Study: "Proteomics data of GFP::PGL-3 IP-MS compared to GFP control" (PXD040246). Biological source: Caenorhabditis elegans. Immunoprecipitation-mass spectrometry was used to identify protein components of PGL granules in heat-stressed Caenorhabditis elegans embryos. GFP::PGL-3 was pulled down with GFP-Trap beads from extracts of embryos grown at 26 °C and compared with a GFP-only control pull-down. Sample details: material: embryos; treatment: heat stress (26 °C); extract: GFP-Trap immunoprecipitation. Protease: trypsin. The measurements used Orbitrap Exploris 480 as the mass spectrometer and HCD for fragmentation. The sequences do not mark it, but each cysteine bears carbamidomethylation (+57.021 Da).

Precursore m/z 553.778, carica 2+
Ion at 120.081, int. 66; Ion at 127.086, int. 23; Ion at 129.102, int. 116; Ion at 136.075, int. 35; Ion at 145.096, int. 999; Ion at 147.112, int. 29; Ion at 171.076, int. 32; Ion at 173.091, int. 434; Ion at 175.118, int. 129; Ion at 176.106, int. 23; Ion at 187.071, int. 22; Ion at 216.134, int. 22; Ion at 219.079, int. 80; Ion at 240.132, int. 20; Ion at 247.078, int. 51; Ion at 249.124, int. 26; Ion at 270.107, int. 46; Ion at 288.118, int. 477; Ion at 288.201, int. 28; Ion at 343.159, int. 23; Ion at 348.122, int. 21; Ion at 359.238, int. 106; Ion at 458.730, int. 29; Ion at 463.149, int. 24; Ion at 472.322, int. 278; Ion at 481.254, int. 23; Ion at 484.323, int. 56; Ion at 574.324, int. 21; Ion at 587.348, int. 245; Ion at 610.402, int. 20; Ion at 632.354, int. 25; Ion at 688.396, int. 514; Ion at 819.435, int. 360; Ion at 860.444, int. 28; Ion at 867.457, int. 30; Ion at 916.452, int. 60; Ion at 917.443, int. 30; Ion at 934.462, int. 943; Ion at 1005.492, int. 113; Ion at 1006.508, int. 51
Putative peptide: TADMTDIALR (99%)
Share of listed intensity explained: 86% | Bonds covered: 9 of 9 | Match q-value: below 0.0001 | Taxon: Caenorhabditis elegans | Residues the ladder does not order: none
Peaks accounted for:
m/z 145.10: a2
m/z 173.09: b2
m/z 175.12: y1
m/z 187.07: int. AD
m/z 270.11: b3-H2O
m/z 288.12: b3
m/z 288.20: y2
m/z 348.12: int. DMT
m/z 359.24: y3
m/z 458.73: y8-H2O 2+
m/z 463.15: int. DMTD
m/z 472.32: y4
m/z 587.35: y5
m/z 688.40: y6
m/z 819.44: y7
m/z 916.45: y8-H2O
m/z 917.44: y8-NH3
m/z 934.46: y8
m/z 1005.49: y9